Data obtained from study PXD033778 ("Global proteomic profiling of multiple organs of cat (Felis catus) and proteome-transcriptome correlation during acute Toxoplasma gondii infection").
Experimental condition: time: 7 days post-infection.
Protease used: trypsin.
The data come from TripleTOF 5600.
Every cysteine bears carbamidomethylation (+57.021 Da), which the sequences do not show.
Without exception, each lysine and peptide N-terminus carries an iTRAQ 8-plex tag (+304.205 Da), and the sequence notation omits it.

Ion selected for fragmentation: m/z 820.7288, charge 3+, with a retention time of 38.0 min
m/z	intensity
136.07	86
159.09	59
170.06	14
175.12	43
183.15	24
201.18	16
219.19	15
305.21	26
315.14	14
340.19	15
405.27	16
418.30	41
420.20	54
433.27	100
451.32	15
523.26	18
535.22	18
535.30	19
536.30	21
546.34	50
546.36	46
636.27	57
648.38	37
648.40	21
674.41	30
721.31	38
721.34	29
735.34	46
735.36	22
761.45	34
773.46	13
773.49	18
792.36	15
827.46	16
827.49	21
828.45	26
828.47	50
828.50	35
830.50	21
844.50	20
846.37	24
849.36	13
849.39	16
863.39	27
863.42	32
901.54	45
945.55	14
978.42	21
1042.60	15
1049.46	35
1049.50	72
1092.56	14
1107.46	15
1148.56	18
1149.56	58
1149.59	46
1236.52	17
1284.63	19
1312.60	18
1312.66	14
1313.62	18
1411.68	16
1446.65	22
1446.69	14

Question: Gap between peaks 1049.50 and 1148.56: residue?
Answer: Taking the difference yields 99.06, in agreement with valine (V), residue mass 99.07.

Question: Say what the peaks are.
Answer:
175.12 y1 +R
420.20 y3 +MN
535.22 y4 +D
636.27 y5 +T
735.34 y6 +V
863.42 y7 +Q
1049.50 y8 +W
1148.56 y9 +V
433.27 b1 +Q
546.36 b2 +I
761.45 b4 +TN
1092.56 b7 +SED
1149.56 b8 +G
1312.66 b9 +Y
1411.68 b10 +V
846.37 y7-17
405.27 a1
1284.63 a9
315.14 int WQ
136.07 imm Y
159.09 imm W
305.21 tag ion

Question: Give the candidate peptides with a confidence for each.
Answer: QITNSEDGYVWQVTDMNR, probability 99%